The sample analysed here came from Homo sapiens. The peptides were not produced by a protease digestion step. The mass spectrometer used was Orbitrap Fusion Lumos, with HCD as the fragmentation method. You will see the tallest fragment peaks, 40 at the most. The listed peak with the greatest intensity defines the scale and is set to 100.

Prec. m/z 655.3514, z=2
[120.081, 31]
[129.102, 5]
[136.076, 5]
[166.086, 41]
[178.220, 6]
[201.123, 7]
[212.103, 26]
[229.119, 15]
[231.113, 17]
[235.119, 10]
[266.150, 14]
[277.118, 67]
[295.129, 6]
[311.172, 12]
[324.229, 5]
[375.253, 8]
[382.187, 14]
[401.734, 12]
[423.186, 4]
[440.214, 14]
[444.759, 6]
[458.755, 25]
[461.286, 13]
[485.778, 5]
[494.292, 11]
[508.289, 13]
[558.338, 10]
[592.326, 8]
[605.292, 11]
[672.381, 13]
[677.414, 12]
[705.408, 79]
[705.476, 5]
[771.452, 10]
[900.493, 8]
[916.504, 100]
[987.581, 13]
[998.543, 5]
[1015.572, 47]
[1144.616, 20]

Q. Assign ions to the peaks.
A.
166.086: y1 +F
295.129: y2 +E
605.292: y5 +PNV
382.187: b3 +FPH
592.326: b5 +PL
705.408: b6 +L
401.734: b7^2 +P
916.504: b8 +N
458.755: b8^2
1015.572: b9 +V
508.289: b9^2
1144.616: b10 +E
277.118: y2-18
998.543: b9-17
677.414: a6
987.581: a9
201.123: VE-28 internal
212.103: PN internal
229.119: VE internal
235.119: PH internal
311.172: PNV internal
324.229: PLL internal
440.214: PNVE internal
461.286: HPLL internal
558.338: PHPLL internal
120.081: F immonium

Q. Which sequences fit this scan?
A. FPHPLLPNVEF - 99%

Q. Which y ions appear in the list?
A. y1, y2 and y5.

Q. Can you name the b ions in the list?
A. b3, b5, b6, b7, b8, b9 and b10.